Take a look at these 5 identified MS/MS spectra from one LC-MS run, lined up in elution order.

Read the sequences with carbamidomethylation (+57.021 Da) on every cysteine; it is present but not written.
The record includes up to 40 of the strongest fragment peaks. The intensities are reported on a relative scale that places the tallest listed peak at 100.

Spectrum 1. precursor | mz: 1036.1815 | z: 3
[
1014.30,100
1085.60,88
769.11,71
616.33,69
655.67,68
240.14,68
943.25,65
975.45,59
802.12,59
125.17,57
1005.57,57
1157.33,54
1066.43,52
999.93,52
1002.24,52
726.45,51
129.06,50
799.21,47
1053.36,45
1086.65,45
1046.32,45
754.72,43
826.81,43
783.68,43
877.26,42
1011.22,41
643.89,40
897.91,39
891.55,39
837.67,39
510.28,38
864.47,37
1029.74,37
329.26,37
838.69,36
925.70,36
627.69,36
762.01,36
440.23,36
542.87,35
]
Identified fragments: a1 or y1-H2O (129.06), y6 (616.33), y9 (943.25), b15 2+ (975.45), b16 2+ (1011.22), y10 (1014.30), precursor-H2O 3+ (1029.74), b17 2+ (1046.32), b8 (1053.36), y11 (1085.60), y11 M+1 (1086.65)
Candidate: RQQQQQQQQQQQQQQAAAAQQAAQQAK picked at isotope +1
Estimated probability: 0.90
Other candidates: -
Chemical formula: C123H205N49O46 | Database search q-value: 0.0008

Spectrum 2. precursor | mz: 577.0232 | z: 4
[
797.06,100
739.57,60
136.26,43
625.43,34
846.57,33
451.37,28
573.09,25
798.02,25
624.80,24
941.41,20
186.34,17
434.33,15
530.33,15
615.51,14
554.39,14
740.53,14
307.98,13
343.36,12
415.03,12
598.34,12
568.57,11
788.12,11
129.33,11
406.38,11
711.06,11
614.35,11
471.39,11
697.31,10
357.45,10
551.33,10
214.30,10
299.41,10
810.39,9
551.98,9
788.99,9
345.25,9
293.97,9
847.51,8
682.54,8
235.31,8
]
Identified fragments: imm(Y) (136.26), b5 2+ (307.98), b6 2+ (357.45), b7 2+ (415.03), b4 (451.37), y4 (530.33), y9 2+ (551.33), b15 3+ (554.39), b5 (614.35), y10 2+ (624.80), y11 2+ (682.54), y12 2+ (711.06), y13 2+ (739.57), y14 2+ (797.06), b7-H2O (810.39), y15 2+ (846.57)
Candidate: KANHYVN[Deamidated]GGDFGNREDQINR
Estimated probability: 0.90
Other candidates: -
Chemical formula: C96H145N33O34 | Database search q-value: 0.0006

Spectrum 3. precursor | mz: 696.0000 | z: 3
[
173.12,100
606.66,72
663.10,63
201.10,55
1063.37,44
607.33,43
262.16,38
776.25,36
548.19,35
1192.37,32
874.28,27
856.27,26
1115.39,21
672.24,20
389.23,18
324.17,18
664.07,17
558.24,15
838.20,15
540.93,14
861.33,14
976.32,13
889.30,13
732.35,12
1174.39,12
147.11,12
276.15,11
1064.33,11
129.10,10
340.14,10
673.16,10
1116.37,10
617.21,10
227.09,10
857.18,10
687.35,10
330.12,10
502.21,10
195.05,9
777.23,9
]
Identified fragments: y2 (262.16), a3 (330.12), b3-H2O (340.14), y5 (548.19), y10 2+ (558.24), y11 2+ (606.66), y6 (663.10), y6 M+1 (664.07), b6 (672.24), b6 M+1 (673.16), y7 (776.25), y7 M+1 (777.23), b8 (874.28), y8 (889.30), y10 (1115.39), y10 M+1 (1116.37)
Candidate: GYHSNITTPPELLN[Deamidated]GNDSR
Estimated probability: 0.90
Other candidates: -
Chemical formula: C88H136N26O33 | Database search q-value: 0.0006

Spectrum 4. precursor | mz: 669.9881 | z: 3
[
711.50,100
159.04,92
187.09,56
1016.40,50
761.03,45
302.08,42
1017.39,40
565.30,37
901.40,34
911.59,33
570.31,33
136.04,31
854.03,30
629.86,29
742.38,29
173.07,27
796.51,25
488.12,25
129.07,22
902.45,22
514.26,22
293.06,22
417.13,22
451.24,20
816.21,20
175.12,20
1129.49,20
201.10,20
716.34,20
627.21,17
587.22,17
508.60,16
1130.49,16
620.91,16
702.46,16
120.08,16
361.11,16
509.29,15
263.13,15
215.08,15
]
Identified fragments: imm(Y) (136.04), a2 (159.04), y1 (175.12), b2 (187.09), b3 (302.08), y3 (361.11), b4 (417.13), y8 2+ (451.24), b5 (488.12), y9 2+ (508.60), y10 2+ (565.30), b6 (587.22), y11-H2O 2+ (620.91), y11 2+ (629.86), b13-H2O 2+ or y12-H2O 2+ (702.46), y12 2+ or b13 2+ (711.50), y6 (716.34), y13 2+ (761.03), y14 2+ (796.51), y15 2+ (854.03), y8 (901.40), y8 M+1 (902.45), y16 2+ (911.59), y9 (1016.40), y9 M+1 (1017.39), y10 (1129.49), y10 M+1 (1130.49)
Candidate: DADDAVYELN[Deamidated]GKELLGER
Estimated probability: 0.98
Other candidates: -
Chemical formula: C85H134N22O34 | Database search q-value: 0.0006

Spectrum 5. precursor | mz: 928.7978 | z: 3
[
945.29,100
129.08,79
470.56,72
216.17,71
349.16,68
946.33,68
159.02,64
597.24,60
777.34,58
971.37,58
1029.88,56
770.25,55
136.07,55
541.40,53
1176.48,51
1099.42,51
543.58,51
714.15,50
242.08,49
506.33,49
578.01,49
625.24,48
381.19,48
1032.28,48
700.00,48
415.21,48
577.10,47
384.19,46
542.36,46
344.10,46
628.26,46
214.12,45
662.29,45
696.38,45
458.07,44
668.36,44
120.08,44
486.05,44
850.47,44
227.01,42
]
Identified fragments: y1-H2O (129.08), b2 (216.17), b3 (344.10), y3 (349.16), b4 (415.21), b5 (486.05), b7 (628.26), b16 2+ (662.29), b9 (770.25), y8 (777.34), y10 (945.29), y10 M+1 (946.33), y11 (1032.28), y13 (1176.48)
Candidate: SQQAAAAAAVAAAAVAVAN[Deamidated]GSSPASNAGVDSK
Estimated probability: 0.90
Other candidates: -
Chemical formula: C114H190N36O45

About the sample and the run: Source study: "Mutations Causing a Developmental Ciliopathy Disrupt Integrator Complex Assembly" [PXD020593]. Species listed for the study: Drosophila melanogaster and Homo sapiens. Nuclear extracts, anti-FLAG agarose immunoprecipitation, S-Trap digestion with trypsin; nanoLC-MS/MS on C18 PepMap column, Orbitrap Fusion, positive mode top-speed DDA with ion-trap CID MS/MS, label free. Protease for the digest: trypsin. The instrument in this experiment was Orbitrap Fusion. Fragment masses are of low resolution, good to about 0.5 m/z.